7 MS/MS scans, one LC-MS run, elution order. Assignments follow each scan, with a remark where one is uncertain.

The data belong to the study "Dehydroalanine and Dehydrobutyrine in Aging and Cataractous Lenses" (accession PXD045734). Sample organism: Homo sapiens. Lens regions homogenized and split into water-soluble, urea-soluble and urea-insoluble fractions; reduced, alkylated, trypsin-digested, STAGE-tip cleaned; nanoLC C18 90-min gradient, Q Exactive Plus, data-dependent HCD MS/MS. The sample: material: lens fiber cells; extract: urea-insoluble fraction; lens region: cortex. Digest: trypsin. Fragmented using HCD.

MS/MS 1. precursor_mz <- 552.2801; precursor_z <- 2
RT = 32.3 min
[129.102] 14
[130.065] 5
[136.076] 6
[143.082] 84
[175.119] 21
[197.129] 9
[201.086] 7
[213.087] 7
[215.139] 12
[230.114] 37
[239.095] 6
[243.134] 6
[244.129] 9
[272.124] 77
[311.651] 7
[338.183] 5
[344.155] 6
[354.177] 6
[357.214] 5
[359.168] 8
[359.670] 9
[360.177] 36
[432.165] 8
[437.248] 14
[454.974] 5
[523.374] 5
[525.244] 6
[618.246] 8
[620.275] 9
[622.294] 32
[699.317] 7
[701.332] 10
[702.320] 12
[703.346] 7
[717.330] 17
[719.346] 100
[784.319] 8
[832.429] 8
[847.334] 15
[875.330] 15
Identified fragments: none
Ranked matches: none found

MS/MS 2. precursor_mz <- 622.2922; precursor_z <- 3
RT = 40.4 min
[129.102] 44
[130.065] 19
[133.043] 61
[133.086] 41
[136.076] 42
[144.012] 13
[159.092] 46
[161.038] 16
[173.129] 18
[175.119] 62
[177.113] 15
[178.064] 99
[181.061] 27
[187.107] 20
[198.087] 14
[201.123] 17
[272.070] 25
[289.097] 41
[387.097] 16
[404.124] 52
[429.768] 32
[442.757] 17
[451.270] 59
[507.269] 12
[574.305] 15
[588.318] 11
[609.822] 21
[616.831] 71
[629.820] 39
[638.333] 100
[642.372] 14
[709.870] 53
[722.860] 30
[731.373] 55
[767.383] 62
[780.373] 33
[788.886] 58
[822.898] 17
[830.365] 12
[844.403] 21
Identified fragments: 133.043 a1; 159.092 Imm-W; 173.129 SL-CO internal; 175.119 y1; 201.123 SL internal; 272.070 b2-NH3; 289.097 b2; 387.097 b3-NH3; 404.124 b3; 442.757 y8-NH3^2; 451.270 y8^2; 574.305 y10^2; 609.822 y11^2; 629.820 y12-NH3^2; 638.333 y12^2; 642.372 y6-NH3; 722.860 y13-NH3^2; 731.373 y13^2; 780.373 y14-NH3^2; 788.886 y14^2; 844.403 y15-NH3^2
Ranked matches:
  C[Carbamidomethyl]QDWGAMDAK[Carbamyl]AGSLRR, 35%

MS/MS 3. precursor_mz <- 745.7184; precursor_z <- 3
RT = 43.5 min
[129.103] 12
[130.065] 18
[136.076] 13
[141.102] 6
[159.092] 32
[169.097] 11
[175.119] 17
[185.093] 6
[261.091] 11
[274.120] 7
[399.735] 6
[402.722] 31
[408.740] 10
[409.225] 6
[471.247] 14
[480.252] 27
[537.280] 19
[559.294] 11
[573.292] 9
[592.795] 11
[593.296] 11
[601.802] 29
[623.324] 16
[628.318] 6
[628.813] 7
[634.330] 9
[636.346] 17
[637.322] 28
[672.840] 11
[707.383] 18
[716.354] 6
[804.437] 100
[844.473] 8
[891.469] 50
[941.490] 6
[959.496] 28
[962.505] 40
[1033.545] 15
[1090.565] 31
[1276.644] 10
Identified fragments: 136.076 Imm-Y; 141.102 PA-CO internal; 159.092 Imm-W; 169.097 PA internal; 175.119 y1; 185.093 SP internal; 402.722 y7^2; 471.247 b7-H2O^2; 480.252 b7^2; 537.280 y4; 573.292 b8^2; 592.795 b9-H2O^2; 593.296 b9-H2O^2 M+1; 601.802 b9^2; 628.318 b10-H2O^2; 628.813 b10-NH3^2; 634.330 b4; 636.346 y5; 637.322 b10^2; 672.840 b11^2; 707.383 y6; 716.354 b12^2; 804.437 y7; 844.473 b6; 891.469 y8; 941.490 b7-H2O; 959.496 b7; 962.505 y9; 1033.545 y10; 1090.565 y11; 1276.644 y12
Ranked matches:
  [Carbamidomethyl]-EYRKPIDWGAASPAVQSFR, 40%
  EYRK[Carbamidomethyl]PIDWGAASPAVQSFR, 25%
  E[Carbamidomethyl]YRKPIDWGAASPAVQSFR, 5%
The doubt is over which residue is modified.

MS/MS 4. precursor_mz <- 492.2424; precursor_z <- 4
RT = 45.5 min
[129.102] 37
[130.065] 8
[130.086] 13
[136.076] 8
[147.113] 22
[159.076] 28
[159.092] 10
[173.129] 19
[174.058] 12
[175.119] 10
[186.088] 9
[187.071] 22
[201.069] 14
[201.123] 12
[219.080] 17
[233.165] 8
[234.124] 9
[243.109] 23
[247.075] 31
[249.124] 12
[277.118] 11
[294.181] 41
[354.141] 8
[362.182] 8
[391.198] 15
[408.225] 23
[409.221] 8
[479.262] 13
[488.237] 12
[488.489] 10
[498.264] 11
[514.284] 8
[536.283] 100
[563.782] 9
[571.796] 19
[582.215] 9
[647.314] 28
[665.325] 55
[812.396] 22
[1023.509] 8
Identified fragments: 129.102 y1-H2O; 130.086 y1-NH3; 147.113 y1; 159.076 DA-CO internal; 173.129 IS-CO internal; 186.088 AN internal; 187.071 DA internal; 201.123 IS internal; 219.080 a2; 243.109 GAN internal; 247.075 b2; 249.124 FE-CO internal; 277.118 FE internal; 294.181 y2; 391.198 y3-NH3; 408.225 y3; 479.262 y4; 536.283 y5; 647.314 y6-H2O; 665.325 y6; 812.396 y7
Ranked matches:
  MDAQ[Deamidated]EHKISLFEGANFK, 65%
  MDAQEHKISLFEGANFK as its M+1 isotope, 25%
The extra dalton could be deamidation or an isotope peak.
Organism: Homo sapiens

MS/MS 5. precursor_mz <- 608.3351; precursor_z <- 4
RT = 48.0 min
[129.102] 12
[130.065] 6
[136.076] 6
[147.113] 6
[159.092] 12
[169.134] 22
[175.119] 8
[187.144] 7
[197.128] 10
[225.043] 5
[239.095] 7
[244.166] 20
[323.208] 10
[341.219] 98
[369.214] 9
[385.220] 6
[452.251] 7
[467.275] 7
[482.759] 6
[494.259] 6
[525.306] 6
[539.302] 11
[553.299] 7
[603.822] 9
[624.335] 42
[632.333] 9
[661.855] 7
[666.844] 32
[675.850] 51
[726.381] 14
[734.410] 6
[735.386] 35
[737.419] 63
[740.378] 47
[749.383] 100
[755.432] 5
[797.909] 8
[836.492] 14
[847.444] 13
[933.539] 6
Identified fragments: 129.102 y1-H2O; 147.113 y1; 159.092 Imm-W; 169.134 PV-CO internal; 197.128 PV internal; 244.166 y2; 323.208 y3-H2O; 341.219 y3; 369.214 y7^2; 385.220 b3; 452.251 y4; 467.275 y9^2; 482.759 b7^2; 539.302 b8^2; 553.299 y5; 603.822 b9^2; 624.335 y6; 632.333 b10^2; 666.844 b11-H2O^2; 675.850 b11^2; 737.419 y7; 740.378 b12-H2O^2; 749.383 b12^2; 797.909 b13^2; 836.492 y8; 847.444 b14^2; 933.539 y9
Ranked matches:
  LRDKQWHLEGSFPVLATE[Dehydrated]PPK, 75%
  LRDKQWHLEGSFPVLAT[Dehydrated]EPPK, 15%
The doubt is over which residue is modified.
Organism: Homo sapiens

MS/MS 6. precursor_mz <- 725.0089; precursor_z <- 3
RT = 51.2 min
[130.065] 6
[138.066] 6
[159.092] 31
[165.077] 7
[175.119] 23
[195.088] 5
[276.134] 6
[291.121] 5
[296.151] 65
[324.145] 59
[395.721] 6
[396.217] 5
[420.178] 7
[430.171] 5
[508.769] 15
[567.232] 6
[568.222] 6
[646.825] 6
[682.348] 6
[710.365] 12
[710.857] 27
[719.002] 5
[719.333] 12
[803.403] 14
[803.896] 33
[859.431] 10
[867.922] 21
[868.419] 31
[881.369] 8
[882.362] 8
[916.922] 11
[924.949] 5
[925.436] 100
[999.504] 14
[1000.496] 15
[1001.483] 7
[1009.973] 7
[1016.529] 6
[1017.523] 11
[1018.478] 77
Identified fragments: 159.092 Imm-W; 175.119 y1; 276.134 GAF internal; 296.151 a2; 324.145 b2; 395.721 y6^2; 420.178 b3-H2O; 430.171 WNE internal; 508.769 y8^2; 567.232 b4; 646.825 y10^2; 682.348 y11^2; 710.857 y12^2; 719.002 precursor-H2O^3; 719.333 precursor-NH3^3; 803.896 y13^2; 868.419 y14^2; 881.369 b7; 916.922 y15-NH3^2; 925.436 y15^2; 999.504 y8-NH3; 1009.973 y16-NH3^2; 1016.529 y8; 1018.478 y16^2
Ranked matches:
  HWNEWGAFQ[Deamidated]PQ[Deamidated]MQSLRR, 65%
  HWNEWGAFQ[Deamidated]PQMQ[Deamidated]SLRR, 30%
The doubt is over which residue is modified.
Organism: Homo sapiens

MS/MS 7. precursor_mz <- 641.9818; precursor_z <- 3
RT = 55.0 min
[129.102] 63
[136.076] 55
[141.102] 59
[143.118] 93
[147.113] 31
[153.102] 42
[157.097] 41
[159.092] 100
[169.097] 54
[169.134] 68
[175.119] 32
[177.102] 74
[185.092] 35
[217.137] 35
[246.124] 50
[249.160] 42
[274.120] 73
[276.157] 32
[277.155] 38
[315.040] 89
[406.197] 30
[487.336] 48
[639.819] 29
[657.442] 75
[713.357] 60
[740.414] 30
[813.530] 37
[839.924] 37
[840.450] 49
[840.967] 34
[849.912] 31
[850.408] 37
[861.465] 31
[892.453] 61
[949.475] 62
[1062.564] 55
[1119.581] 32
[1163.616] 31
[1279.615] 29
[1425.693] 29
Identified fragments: none
Ranked matches: no reliable match